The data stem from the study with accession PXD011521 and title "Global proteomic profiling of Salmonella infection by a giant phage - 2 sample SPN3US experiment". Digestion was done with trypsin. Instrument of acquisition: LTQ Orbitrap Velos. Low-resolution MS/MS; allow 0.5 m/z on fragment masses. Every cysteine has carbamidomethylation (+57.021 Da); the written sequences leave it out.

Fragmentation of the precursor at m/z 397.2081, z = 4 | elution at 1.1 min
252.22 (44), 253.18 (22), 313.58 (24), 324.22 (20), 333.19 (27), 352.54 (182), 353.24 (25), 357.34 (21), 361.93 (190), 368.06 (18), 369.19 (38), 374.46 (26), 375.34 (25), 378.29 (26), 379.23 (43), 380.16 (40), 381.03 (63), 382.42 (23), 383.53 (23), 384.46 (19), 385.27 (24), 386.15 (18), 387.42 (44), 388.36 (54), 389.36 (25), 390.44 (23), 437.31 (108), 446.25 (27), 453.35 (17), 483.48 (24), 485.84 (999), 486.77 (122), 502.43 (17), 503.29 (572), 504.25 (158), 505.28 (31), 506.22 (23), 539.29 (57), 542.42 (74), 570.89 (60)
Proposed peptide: GHQHANLDPLGLWK
Certainty: high, 90%
Other contenders: none
Molecular formula: C72H108N22O19; Calculated mass: 1584.8161 Da; Precursor mass error: -8.1 ppm; Backbone bonds with an ion: 5 of 13; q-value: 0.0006; Neutral mass: 1584.803 Da
Explained peaks: 333.19 -> y2 +WK, 446.25 -> y3 +L, 503.29 -> y4 +G, 437.31 -> b8²⁺, 485.84 -> b9²⁺ +P, 361.93 -> b10³⁺ +L, 504.25 -> y4 13C